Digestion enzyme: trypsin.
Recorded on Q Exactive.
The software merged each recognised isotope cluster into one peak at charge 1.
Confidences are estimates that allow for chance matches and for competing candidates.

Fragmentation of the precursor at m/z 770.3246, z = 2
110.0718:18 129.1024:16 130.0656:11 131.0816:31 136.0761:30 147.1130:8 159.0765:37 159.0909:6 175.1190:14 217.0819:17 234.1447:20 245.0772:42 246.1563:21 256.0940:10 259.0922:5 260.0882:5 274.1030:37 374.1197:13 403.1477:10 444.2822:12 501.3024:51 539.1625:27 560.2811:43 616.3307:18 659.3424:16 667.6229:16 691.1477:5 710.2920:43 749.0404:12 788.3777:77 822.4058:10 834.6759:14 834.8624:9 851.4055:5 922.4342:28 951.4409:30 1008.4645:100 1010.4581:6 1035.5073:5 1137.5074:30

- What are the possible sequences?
  SADEEGYGDDGPLSK, 0.99

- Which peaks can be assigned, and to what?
  147.1130 (y1); 234.1447 (y2); 444.2822 (y4); 501.3024 (y5); 616.3307 (y6); 788.3777 (y8); 951.4409 (y9); 1008.4645 (y10); 1137.5074 (y11); 159.0765 (b2); 274.1030 (b3); 403.1477 (b4); 129.1024 (y1-H2O); 256.0940 (b3-H2O); 131.0816 (a2); 217.0819 (int. DE-CO); 245.0772 (int. DE); 259.0922 (int. EE); 374.1197 (int. DEE); 136.0761 (imm. Y)

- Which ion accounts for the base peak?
  That peak, m/z 1008.4645, is y10: the last 10 residues (GYGDDGPLSK), charge 1+.

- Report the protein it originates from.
  C2 domain-containing protein (Tb07.28B13.500, Q57WH0), residues 934 to 948.

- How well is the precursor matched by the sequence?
  The error is -1.7 ppm relative to the theoretical m/z of 770.3259.

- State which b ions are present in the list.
  b2, b3 and b4.